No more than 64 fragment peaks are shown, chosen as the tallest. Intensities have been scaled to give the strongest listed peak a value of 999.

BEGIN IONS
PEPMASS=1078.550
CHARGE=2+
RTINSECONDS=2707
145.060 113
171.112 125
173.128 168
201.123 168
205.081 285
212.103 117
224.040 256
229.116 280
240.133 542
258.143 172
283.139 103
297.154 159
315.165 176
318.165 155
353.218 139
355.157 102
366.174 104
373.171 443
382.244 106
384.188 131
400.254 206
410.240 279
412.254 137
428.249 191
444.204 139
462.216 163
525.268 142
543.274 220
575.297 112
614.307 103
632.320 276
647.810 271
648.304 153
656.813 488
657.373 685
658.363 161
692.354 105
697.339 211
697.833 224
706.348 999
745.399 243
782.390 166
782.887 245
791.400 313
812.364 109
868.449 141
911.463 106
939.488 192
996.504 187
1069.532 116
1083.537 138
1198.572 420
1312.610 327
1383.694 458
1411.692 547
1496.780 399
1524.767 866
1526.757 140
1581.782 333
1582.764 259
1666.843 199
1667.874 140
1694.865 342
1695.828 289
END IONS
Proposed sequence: AGTATVRPNAGSDNVLGLGSLDA (0.99)
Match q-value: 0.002
Measured neutral mass: 2155.085 Da
Peptide ends: one end was not made by the enzyme
Stretches of unproven order: A1-R7, P8-N9, G19-S20, D22-A23
Ion assignments:
ion	m/z
b15(2+)	706.348
b16	1524.767
b7	657.373
b15	1411.692
int. LGS-H2O	240.133
b14(2+)	656.813
a15	1383.694
int. GSLD	373.171
b13	1198.572
b18	1694.865
b17	1581.782
b14	1312.610
b17(2+)	791.400
y2	205.081
int. LD	229.116
y7	632.320
b14-H2O(2+)	647.810
b17-NH3(2+)	782.887
y8	745.399
b15-NH3(2+)	697.833
b15-H2O(2+)	697.339
b10	939.488
b11	996.504
int. GLGS	315.165
int. LGS	258.143
int. TV-CO	173.128
int. TV	201.123
b17-H2O(2+)	782.390
y5	462.216
y3	318.165
b14-NH3(2+)	648.304
b9	868.449
y5-H2O	444.204
b12	1083.537
b5-H2O	384.188
int. LG	171.112
b3-H2O	212.103
p-H2O(2+)	1069.532
int. GS	145.060
y6	575.297
b20-NH3(2+)	911.463
b4-H2O	283.139
y7-H2O	614.307

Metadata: Proteolytic enzyme: trypsin. The peptides were measured on Q Exactive HF.